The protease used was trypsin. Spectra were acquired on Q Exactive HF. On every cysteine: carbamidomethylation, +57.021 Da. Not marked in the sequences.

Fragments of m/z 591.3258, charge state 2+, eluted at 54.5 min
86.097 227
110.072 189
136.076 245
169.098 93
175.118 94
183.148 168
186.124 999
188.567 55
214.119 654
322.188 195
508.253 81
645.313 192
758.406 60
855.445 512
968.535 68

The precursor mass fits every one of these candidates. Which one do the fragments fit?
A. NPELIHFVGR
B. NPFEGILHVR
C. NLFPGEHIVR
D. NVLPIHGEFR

Answer: D
Tally of matched b and y ions: 1 for A, 1 for B, 1 for C and 7 for D.

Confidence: confident, 99%
Marked peaks:
186.124  a2
214.119  b2
855.445  y7
86.097  immonium L/I
322.188  y2
645.313  y5
110.072  immonium H
175.118  y1
508.253  y4
968.535  y8